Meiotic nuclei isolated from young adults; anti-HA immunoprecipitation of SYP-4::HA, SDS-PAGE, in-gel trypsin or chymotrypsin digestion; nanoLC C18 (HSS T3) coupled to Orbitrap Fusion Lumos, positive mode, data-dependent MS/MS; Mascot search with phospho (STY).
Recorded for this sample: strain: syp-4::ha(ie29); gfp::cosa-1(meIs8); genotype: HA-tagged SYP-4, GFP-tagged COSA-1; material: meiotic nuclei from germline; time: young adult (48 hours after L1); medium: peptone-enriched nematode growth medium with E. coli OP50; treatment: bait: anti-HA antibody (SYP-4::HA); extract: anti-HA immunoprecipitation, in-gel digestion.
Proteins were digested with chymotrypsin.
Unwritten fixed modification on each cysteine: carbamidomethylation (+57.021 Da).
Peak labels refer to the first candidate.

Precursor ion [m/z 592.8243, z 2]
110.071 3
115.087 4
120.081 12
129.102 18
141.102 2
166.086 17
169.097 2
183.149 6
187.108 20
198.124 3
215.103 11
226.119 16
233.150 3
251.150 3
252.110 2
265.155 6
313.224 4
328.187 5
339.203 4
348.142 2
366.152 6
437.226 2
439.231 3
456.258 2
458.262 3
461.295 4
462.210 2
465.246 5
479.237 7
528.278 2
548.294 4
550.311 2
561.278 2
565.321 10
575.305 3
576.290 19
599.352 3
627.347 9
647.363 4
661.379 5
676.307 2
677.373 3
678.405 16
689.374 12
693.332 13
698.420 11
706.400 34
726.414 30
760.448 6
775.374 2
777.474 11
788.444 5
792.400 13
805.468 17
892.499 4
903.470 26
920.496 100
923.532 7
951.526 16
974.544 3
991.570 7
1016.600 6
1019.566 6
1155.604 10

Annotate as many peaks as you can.
166.086: y1 +F, 265.155: y2 +V, 456.258: b4, 706.400: b6 +HL, 805.468: b7 +V, 920.496: b8 +D, 1019.566: b9 +V, 439.231: b4-17, 575.305: b5-18, 576.290: b5-17, 689.374: b6-17, 788.444: b7-17, 903.470: b8-17, 678.405: a6, 777.474: a7, 892.499: a8, 991.570: a9, 187.108: int. VD-28, 215.103: int. VD, 251.150: int. HL, 252.110: int. NH, 328.187: int. LVD, 366.152: int. NNH, 465.246: int. HLVD, 479.237: int. NNHL, 110.071: Imm-H, 120.081: Imm-F

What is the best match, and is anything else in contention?
KVNNHLVDVF [0.99]

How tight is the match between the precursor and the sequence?
From the calculated m/z, 592.8248, an error of -0.8 ppm follows.

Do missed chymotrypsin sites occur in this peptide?
Total missed: 1 (after L6).

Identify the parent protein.
Nucleolin homolog 1 (nucl-1, O45181), residues 700 to 709.